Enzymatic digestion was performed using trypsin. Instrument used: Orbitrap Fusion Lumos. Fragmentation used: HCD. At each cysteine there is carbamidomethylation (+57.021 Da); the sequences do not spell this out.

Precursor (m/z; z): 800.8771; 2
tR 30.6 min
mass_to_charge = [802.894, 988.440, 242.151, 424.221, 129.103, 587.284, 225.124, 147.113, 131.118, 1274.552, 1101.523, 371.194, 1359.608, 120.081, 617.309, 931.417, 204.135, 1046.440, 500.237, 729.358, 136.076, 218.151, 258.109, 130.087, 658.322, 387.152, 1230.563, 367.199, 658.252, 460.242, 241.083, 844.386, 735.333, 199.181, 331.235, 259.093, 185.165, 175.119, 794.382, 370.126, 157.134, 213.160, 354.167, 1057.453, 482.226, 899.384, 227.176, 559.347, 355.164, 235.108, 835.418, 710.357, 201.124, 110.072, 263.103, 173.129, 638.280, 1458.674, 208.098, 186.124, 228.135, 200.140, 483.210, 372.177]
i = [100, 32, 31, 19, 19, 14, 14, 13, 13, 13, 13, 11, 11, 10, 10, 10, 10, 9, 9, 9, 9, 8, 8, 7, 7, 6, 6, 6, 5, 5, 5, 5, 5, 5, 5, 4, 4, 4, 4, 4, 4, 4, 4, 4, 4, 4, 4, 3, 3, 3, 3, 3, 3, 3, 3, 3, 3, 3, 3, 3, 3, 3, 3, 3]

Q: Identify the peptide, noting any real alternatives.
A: IQEELGSDAAYGYGK (0.99)

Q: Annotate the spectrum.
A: 147.113 -> y1, 204.135 -> y2, 367.199 -> y3, 424.221 -> y4, 587.284 -> y5, 658.322 -> y6, 729.358 -> y7, 844.386 -> y8, 931.417 -> y9, 988.440 -> y10, 1101.523 -> y11, 1230.563 -> y12, 1359.608 -> y13, 242.151 -> b2, 371.194 -> b3, 500.237 -> b4, 129.103 -> y1-H2O, 130.087 -> y1-NH3, 186.124 -> y2-H2O, 735.333 -> y14-H2O++, 225.124 -> b2-NH3, 354.167 -> b3-NH3, 482.226 -> b4-H2O, 483.210 -> b4-NH3, 235.108 -> internal-AY, 241.083 -> internal-EE-H2O, 258.109 -> internal-QE, 259.093 -> internal-EE, 372.177 -> internal-EEL, 387.152 -> internal-QEE, 136.076 -> Y immonium

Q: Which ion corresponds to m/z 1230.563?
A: The peak at m/z 1230.563 belongs to y12, i.e. the last 12 residues (ELGSDAAYGYGK), charge 1+.

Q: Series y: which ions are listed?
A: y1, y2, y3, y4, y5, y6, y7, y8, y9, y10, y11, y12 and y13.

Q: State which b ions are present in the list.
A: b2, b3 and b4.

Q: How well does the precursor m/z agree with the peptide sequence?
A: Expected m/z 800.8781; deviation -1.3 ppm.